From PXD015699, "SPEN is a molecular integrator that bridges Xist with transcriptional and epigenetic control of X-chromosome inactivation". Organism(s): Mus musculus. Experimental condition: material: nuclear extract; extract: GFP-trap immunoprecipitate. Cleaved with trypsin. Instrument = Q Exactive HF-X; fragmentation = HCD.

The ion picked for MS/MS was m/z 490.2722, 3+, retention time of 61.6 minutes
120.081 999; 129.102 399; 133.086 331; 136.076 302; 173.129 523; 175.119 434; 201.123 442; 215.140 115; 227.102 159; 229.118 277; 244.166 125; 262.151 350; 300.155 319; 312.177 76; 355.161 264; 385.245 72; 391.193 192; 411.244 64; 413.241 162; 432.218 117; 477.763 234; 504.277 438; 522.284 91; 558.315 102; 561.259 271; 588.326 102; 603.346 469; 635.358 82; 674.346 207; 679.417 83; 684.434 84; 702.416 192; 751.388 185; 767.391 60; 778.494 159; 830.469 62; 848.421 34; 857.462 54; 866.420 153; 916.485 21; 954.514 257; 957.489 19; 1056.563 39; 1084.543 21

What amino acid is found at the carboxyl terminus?
Arginine (R).

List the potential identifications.
#1 VEALPEQVVLESR	secure

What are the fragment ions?
175.119 = y1 | 201.123 = a2 | 229.118 = b2 | 262.151 = y2 | 300.155 = b3 | 355.161 = int PEQ | 385.245 = a4 | 391.193 = y3 | 413.241 = b4 | 504.277 = y4 | 603.346 = y5 | 702.416 = y6 | 767.391 = b7 | 830.469 = y7 | 1056.563 = y9

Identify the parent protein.
Nucleus accumbens-associated protein 1 (Nacc1, Q7TSZ8), residues 305 to 317.

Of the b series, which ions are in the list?
b2, b3, b4 and b7.

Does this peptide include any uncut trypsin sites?
The peptide contains none.

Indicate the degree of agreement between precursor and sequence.
m/z (calc) = 490.2717; error = +1.0 ppm.